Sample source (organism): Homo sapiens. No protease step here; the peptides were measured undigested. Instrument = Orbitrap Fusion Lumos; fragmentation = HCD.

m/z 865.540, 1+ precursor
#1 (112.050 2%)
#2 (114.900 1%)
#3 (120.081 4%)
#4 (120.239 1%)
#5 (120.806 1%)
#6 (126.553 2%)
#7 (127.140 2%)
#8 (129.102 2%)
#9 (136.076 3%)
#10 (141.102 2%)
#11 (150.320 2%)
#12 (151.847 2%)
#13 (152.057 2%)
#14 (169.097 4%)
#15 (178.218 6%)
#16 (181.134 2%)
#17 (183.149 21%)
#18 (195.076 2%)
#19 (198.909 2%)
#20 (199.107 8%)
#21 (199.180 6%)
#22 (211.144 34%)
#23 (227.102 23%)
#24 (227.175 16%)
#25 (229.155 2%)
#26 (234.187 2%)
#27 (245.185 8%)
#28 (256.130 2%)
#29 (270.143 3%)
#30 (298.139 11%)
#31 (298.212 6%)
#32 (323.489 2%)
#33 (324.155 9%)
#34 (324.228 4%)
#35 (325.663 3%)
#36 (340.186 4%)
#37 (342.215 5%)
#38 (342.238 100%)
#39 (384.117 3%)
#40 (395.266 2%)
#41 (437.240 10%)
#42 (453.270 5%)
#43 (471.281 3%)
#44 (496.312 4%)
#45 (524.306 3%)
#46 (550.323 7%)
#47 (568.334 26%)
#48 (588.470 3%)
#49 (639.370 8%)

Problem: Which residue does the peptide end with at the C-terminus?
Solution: Leucine or isoleucine, L/I.

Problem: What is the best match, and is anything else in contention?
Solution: LLAPEPLL
Probability correct: 99%
Other possibilities: none close

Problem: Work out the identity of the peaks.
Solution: int. AP-CO at 141.102, int. AP at 169.097, int. PL-CO at 183.149, int. PE-CO at 199.107, a2 at 199.180, int. PL at 211.144, int. PE at 227.102, b2 at 227.175, y2 at 245.185, int. APE at 298.139, b3 at 298.212, int. PEP at 324.155, y3-H2O at 324.228, int. EPL at 340.186, y3 at 342.238, b4 at 395.266, int. PEPL at 437.240, y4-H2O at 453.270, y4 at 471.281, a5 at 496.312, b5 at 524.306, y5-H2O at 550.323, y5 at 568.334, y6 at 639.370

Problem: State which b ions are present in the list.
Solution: b2, b3, b4 and b5.